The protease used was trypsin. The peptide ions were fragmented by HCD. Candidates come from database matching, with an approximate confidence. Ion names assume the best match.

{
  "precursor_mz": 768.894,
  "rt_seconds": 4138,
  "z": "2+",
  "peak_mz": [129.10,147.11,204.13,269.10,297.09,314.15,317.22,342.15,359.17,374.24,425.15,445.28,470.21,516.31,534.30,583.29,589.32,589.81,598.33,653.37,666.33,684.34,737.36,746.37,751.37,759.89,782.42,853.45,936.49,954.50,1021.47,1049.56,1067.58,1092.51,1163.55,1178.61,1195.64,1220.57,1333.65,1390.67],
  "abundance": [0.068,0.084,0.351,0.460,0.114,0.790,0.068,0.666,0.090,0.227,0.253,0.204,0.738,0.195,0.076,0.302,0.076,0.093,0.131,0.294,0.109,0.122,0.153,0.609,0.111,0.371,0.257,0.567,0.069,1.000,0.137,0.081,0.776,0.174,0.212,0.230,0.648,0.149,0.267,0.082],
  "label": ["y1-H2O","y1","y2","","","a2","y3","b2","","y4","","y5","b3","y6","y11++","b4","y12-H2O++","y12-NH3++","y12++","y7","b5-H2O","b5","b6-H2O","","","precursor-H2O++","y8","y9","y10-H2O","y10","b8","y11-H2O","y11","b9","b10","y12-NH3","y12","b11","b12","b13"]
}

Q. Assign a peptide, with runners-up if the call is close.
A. C(+125.05)IQLTAEHAAGLGK
Estimated confidence: near certain

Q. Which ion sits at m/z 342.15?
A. The ion observed at m/z 342.15 is b2. It represents the first 2 residues (CI), charge 1+.